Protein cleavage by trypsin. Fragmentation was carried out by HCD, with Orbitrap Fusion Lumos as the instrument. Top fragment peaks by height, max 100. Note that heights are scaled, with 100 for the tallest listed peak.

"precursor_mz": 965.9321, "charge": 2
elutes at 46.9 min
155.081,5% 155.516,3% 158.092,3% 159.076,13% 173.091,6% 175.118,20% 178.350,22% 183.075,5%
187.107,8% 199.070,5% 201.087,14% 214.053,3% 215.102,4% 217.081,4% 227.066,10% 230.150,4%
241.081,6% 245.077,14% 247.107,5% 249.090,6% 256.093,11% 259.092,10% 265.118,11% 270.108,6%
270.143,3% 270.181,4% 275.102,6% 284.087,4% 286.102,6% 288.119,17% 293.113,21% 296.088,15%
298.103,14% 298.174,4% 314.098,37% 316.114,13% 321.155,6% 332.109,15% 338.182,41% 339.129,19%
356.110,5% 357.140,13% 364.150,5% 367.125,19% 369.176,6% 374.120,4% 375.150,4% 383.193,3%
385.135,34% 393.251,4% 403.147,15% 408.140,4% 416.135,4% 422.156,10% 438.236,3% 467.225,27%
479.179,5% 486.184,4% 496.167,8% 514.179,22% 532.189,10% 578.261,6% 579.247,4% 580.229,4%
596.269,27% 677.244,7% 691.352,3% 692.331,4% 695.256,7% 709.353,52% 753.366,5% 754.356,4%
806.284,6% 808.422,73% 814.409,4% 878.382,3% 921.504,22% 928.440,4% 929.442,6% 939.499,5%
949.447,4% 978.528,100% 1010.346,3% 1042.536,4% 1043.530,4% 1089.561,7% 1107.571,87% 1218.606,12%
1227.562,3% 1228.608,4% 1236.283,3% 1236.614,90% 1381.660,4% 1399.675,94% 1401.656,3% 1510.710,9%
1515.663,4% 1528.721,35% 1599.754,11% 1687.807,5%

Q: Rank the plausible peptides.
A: EDSAEYEEGIVLEEYR, near certain, 99%

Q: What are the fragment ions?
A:
| m/z | ion |
|---|---|
| 158.092 | y1-NH3 |
| 159.076 | internal SA |
| 173.091 | internal AE-CO |
| 175.118 | y1 |
| 183.075 | internal AE-H2O |
| 201.087 | internal AE |
| 217.081 | a2 |
| 227.066 | b2-H2O |
| 241.081 | internal EE-H2O |
| 245.077 | b2 |
| 259.092 | internal EE |
| 265.118 | internal EY-CO |
| 270.108 | internal SAE-H2O |
| 270.181 | internal GIV |
| 275.102 | internal EY-H2O |
| 288.119 | internal SAE |
| 293.113 | internal EY |
| 298.103 | internal EEG-H2O |
| 314.098 | b3-H2O |
| 316.114 | internal EEG |
| 321.155 | y2-NH3 |
| 332.109 | b3 |
| 338.182 | y2 |
| 364.150 | internal AEY |
| 375.150 | a4 |
| 385.135 | b4-H2O |
| 403.147 | b4 |
| 422.156 | internal EYE |
| 467.225 | y3 |
| 479.179 | internal YEEG |
| 514.179 | b5-H2O |
| 532.189 | b5 |
| 578.261 | y4-H2O |
| 579.247 | y4-NH3 |
| 596.269 | y4 |
| 677.244 | b6-H2O |
| 692.331 | y5-NH3 |
| 695.256 | b6 |
| 709.353 | y5 |
| 806.284 | b7-H2O |
| 808.422 | y6 |
| 921.504 | y7 |
| 978.528 | y8 |
| 1089.561 | y9-H2O |
| 1107.571 | y9 |
| 1218.606 | y10-H2O |
| 1236.614 | y10 |
| 1381.660 | y11-H2O |
| 1399.675 | y11 |
| 1510.710 | y12-H2O |
| 1528.721 | y12 |
| 1599.754 | y13 |

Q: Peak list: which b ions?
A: b2, b3, b4, b5 and b6.